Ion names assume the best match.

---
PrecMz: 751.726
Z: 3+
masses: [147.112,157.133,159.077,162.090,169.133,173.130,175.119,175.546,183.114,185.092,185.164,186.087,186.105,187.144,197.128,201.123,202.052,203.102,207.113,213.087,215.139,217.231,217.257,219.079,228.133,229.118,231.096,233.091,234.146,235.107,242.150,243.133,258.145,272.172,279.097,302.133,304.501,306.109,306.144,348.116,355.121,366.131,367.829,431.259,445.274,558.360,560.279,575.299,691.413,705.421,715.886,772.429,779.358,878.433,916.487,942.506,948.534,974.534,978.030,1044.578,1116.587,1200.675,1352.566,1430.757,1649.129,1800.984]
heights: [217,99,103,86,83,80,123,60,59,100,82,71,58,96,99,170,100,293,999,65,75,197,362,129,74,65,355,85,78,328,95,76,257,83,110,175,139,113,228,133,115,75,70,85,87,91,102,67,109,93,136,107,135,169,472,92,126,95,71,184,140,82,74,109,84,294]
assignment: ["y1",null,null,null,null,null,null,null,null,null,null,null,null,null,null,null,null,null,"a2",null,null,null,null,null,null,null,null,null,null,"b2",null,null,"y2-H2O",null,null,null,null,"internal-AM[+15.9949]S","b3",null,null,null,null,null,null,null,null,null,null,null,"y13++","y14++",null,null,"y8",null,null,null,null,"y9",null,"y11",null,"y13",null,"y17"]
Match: SFAM[+15.9949]SAVITEGVKPTLSELEK
Conf.: probable, 90%
Could also be: none found
Mods: oxidation on M4 | Formula: C99H165N23O34S | Cleavages seen: 9 of 20 | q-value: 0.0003 | Precursor neutral mass: 2252.156 Da

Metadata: The biological material was derived from Homo sapiens. The sample: material: cells; extract: streptavidin pull-down of biotinylated proteins. The proteins underwent trypsin digestion. For these measurements the instrument was Q Exactive HF. The peak lists were processed by MaxQuant, which moves fragments of known charge to their 1+ m/z.